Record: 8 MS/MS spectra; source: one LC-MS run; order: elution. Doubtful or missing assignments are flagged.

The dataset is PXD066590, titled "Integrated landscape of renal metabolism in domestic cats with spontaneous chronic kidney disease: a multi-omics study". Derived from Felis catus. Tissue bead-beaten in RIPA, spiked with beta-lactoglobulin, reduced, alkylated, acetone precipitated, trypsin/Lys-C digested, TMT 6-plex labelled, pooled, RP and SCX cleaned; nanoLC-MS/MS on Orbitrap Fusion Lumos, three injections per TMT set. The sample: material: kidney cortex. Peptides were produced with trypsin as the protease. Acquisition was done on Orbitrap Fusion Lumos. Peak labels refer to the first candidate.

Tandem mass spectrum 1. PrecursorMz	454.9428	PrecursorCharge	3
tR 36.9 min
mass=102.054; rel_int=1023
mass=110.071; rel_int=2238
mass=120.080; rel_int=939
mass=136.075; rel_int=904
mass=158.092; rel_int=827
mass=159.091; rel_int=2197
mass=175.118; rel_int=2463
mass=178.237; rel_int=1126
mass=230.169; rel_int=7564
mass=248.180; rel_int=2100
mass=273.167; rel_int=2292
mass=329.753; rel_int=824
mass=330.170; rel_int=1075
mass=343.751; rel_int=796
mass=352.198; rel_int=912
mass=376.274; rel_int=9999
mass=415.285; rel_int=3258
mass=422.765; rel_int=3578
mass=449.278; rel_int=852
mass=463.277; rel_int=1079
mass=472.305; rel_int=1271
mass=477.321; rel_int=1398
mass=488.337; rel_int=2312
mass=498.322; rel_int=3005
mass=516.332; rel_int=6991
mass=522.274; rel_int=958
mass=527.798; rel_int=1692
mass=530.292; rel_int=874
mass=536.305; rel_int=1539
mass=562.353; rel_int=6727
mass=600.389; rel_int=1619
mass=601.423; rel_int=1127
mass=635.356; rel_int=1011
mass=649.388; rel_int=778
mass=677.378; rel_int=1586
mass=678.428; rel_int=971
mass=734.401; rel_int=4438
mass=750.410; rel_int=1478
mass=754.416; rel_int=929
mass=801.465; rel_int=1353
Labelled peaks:
ion	m/z
y1 +K[TMT6plex]	376.27
y2 +W	562.35
y3 +D	677.38
y4 +G	734.40
b2 +K[TMT6plex]G	415.29
b3 +T	516.33
b6 +IGD	801.47
y2-17^2	273.17
b3-18	498.32
a3	488.34
immonium W	159.09
intact tag	230.17
Match: K[TMT6plex]GTIGDWK[TMT6plex], probability 85% / [TMT6plex]-KGTIGDWK[TMT6plex], probability 5%
Modifications: a TMT 6/10/11-plex tag on K1 and a TMT 6/10/11-plex tag on K8 | Molecular formula: C57[13C]8H105N13[15N]2O16 | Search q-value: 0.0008 | Order not shown by the fragments: K1-G2

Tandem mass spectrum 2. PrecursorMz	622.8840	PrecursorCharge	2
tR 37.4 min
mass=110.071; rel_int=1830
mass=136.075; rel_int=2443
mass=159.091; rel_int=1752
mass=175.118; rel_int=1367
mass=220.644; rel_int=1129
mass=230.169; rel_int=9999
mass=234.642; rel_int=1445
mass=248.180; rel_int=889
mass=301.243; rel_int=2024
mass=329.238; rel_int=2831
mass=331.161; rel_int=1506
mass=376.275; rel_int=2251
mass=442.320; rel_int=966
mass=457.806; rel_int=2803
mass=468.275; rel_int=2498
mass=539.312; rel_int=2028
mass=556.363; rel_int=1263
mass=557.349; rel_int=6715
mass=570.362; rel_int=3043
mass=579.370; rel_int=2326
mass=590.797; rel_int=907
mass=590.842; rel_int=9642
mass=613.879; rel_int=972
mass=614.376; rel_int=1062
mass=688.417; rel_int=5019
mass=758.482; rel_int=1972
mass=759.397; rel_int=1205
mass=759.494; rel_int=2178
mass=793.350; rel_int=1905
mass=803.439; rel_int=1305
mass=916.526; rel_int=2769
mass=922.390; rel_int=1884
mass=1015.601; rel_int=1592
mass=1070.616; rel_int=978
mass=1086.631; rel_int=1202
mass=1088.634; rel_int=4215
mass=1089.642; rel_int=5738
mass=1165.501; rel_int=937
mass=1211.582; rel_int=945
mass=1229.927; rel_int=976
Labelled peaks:
ion	m/z
y1 +K[TMT6plex]	376.28
y5	688.42
y6 +N[Deamidated]	803.44
y7 +L	916.53
b1 +[TMT6plex]-V	329.24
b2 +L	442.32
b3 +N[Deamidated]	557.35
a1	301.24
precursor-18^2	613.88
precursor-17^2	614.38
intact tag	230.17
Match: [TMT6plex]-VLN[Deamidated]PSGAK[TMT6plex], probability 98%
Modifications: a TMT 6/10/11-plex tag on the N-terminus, deamidation on N3 and a TMT 6/10/11-plex tag on K8 | Molecular formula: C50[13C]8H99N11[15N]2O16 | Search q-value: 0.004 | Order not shown by the fragments: P4-A7

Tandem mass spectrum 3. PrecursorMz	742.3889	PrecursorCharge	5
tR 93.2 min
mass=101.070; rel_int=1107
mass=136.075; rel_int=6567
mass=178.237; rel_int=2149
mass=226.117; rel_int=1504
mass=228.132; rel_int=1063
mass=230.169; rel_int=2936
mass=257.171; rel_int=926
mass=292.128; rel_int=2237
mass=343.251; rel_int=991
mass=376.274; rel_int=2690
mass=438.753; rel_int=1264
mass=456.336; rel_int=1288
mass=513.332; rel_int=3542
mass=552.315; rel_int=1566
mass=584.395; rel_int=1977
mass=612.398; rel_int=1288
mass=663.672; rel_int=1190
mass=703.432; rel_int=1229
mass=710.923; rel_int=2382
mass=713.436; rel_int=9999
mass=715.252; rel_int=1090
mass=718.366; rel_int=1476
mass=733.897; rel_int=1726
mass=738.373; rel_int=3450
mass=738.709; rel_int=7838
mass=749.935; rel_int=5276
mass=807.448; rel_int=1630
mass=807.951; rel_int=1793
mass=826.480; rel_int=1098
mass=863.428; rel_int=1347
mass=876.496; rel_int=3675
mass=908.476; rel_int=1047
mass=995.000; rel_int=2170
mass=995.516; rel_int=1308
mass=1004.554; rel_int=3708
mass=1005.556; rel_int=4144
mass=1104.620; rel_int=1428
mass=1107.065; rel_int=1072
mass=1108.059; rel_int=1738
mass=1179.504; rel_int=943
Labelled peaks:
ion	m/z
y1 +K[TMT6plex]	376.27
y2 +H	513.33
y2^2	257.17
y3 +V	612.40
y9^2	749.94
y10^2 +N[Deamidated]	807.45
y12^2 +SD	908.48
y16^2	1107.07
y16^3	738.37
b1 +[TMT6plex]-I	343.25
b2 +L	456.34
b3 +Q	584.40
b4 +E	713.44
b5 +Y	876.50
b6 +Q	1004.55
internal PQ	226.12
internal QV	228.13
internal YQ	292.13
immonium Q	101.07
immonium Y	136.08
intact tag	230.17
y16^3+i	738.71
y10^2+i	807.95
b6+i	1005.56
Match: [TMT6plex]-ILQEYQVQYTPQGDSDN[Deamidated]GK[TMT6plex]ENQTVHK[TMT6plex], probability 75%

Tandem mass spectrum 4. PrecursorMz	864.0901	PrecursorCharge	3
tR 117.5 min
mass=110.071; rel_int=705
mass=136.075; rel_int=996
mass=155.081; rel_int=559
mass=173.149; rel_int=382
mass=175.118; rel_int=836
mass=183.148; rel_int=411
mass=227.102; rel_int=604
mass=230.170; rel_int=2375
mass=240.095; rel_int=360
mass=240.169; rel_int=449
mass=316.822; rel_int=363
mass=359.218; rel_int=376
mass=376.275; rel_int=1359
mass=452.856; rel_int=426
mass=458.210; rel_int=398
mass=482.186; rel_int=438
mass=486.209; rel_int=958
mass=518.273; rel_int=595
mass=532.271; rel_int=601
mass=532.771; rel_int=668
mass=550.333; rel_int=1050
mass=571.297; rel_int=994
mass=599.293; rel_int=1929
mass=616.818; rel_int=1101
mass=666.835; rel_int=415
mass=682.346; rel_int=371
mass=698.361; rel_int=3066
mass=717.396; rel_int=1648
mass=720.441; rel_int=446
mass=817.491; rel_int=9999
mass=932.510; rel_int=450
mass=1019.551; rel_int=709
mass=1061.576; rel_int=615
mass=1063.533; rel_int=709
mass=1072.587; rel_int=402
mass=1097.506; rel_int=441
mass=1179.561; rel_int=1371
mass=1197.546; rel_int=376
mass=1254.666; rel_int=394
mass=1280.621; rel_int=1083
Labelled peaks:
ion	m/z
y1 +R	175.12
y4 +YVL	550.33
y6 +GI	720.44
y7 +P	817.49
y8 +D	932.51
y9 +S	1019.55
y11 +TC[Carbamidomethyl]	1280.62
b4	486.21
b5 +L	599.29
b6 +V	698.36
b11	1197.55
a4	458.21
a5	571.30
internal PG	155.08
internal PE	227.10
immonium H	110.07
immonium Y	136.08
Match: YNAHLVPEDGTLTC[Carbamidomethyl]SDPGIYVLR, probability 99%
Modifications: carbamidomethylation on C14 | Molecular formula: C114H176N30O37S | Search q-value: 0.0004 | Order not shown by the fragments: Y1-H4, P7-T11, T13-C14, G18-I19, Y20-L22

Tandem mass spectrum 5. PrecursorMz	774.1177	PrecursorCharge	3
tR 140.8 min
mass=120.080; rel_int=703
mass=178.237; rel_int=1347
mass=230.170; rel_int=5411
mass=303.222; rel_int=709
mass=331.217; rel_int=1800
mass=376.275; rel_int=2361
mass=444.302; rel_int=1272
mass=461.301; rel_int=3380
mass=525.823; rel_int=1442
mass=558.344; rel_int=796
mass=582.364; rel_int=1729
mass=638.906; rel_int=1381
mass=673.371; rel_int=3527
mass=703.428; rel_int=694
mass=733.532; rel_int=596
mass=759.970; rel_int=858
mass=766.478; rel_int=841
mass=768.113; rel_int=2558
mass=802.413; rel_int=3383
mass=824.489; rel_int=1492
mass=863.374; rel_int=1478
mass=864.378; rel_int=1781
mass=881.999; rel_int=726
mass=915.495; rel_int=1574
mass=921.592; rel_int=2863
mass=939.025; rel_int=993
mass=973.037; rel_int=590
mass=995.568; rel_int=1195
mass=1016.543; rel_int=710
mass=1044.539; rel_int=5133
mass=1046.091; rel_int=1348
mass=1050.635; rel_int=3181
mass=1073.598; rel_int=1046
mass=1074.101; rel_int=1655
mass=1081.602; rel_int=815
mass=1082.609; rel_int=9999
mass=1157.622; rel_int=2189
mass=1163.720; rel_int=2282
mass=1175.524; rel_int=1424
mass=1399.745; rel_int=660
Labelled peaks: no assignments
Match: no reliable match

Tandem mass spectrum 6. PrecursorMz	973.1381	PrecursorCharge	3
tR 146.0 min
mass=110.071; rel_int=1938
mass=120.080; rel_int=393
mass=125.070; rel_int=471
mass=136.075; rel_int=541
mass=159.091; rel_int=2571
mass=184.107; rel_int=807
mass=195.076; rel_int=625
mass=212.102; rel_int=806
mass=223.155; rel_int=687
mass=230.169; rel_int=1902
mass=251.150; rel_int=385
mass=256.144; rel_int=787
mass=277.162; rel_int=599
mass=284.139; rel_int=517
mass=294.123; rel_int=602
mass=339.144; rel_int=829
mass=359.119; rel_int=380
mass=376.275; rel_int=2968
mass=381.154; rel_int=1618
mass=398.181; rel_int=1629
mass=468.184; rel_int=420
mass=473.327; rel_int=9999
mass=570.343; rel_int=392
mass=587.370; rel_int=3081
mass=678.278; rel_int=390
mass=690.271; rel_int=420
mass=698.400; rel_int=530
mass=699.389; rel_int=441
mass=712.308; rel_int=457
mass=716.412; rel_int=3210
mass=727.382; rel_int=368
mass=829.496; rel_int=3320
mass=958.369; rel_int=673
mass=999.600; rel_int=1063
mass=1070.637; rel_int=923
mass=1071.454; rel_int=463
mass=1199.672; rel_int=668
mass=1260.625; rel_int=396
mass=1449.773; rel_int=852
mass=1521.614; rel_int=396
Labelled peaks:
ion	m/z
y1 +K[TMT6plex]	376.28
y2 +P	473.33
y3 +N	587.37
y4 +E	716.41
y5 +L	829.50
y7 +GI	999.60
y8 +A	1070.64
y9 +E	1199.67
y11 +SY	1449.77
y20^2	1260.63
b2 +NP	212.10
b3 +W	398.18
b11^2	678.28
y3-17	570.34
y4-18	698.40
y4-17	699.39
b2-17	195.08
b3-17	381.15
b4-17	468.18
a2	184.11
internal HI-28	223.16
internal HI	251.15
internal PW-28	256.14
internal PW	284.14
internal DEN	359.12
immonium H	110.07
immonium Y	136.08
immonium W	159.09
intact tag	230.17
Match: NPWSMDENLMHISYEAGILENPK[TMT6plex], probability 99%
Modifications: a TMT 6/10/11-plex tag on K23 | Molecular formula: C126[13C]4H198N31[15N]O40S2 | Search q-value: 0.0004 | Order not shown by the fragments: N1-P2, S4-H11, S13-Y14, G17-I18

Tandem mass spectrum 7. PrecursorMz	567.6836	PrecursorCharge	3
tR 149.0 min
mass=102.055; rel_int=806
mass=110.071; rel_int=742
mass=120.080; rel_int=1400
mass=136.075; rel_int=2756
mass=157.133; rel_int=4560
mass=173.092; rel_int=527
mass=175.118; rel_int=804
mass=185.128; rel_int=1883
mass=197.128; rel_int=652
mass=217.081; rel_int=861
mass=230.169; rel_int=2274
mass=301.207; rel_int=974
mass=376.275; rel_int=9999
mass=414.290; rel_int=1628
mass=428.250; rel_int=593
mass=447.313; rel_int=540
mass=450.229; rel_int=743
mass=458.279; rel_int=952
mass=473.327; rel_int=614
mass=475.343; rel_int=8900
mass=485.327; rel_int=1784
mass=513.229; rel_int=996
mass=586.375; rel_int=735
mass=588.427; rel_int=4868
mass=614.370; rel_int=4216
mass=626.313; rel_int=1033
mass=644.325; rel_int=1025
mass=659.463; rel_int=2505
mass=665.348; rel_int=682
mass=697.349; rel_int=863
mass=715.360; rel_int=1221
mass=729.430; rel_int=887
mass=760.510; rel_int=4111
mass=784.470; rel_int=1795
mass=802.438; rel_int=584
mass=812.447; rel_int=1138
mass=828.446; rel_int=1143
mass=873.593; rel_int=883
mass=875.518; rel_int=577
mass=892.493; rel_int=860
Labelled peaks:
ion	m/z
y1 +K[TMT6plex]	376.28
y2 +V	475.34
y3 +L	588.43
y4 +A	659.46
y5 +T	760.51
y6 +I	873.59
b2 +AI	185.13
b7	644.33
b8 +A	715.36
b9 +L	828.45
y7-17^2	485.33
b7-18	626.31
b8-18	697.35
a2	157.13
internal TA	173.09
internal SE	217.08
immonium E	102.06
intact tag	230.17
Match: AISESGVALITALVK[TMT6plex], probability 99%
Modifications: a TMT 6/10/11-plex tag on K15 | Molecular formula: C74[13C]4H138N17[15N]O23 | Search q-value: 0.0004 | Order not shown by the fragments: A1-I2, S3-V7

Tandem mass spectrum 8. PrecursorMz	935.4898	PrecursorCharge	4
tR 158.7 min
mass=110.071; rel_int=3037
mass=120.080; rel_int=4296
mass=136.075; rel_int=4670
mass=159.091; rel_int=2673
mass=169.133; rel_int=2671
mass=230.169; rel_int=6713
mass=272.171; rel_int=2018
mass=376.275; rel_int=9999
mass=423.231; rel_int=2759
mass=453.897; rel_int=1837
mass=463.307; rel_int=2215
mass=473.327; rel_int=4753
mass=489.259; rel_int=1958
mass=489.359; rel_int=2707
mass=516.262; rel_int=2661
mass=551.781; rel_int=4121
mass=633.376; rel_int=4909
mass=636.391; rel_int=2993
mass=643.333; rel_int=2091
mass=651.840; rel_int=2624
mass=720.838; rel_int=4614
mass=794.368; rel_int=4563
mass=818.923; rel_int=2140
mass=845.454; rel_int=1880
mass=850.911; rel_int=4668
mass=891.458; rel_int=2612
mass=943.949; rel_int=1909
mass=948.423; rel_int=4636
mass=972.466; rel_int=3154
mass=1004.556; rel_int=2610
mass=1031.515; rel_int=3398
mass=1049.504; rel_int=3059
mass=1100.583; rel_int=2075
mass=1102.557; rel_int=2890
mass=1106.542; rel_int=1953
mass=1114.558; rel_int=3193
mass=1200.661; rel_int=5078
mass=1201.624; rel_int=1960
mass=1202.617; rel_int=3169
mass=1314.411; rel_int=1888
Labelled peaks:
ion	m/z
y1 +K[TMT6plex]	376.28
y4 +GAE	633.38
y6 +EE	891.46
y7 +L	1004.56
y9 +PV	1200.66
b6	948.42
b10^2	720.84
b11^2 +F	794.37
b12^2 +L	850.91
b13^2 +W	943.95
b14^2 +G	972.47
b16^2 +PG	1049.50
immonium H	110.07
immonium F	120.08
immonium W	159.09
intact tag	230.17
Match: [TMT6plex]-DSNTWDVHQQFLWGPGLLITPVLEEGAEK[TMT6plex] at M+1, probability 90%
Modifications: a TMT 6/10/11-plex tag on the N-terminus and a TMT 6/10/11-plex tag on K29 | Molecular formula: C166[13C]8H263N39[15N]2O50 | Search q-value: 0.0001 | Order not shown by the fragments: D1-D6, V7-Q10, P15-G16, L17-T20, P21-V22, G26-E28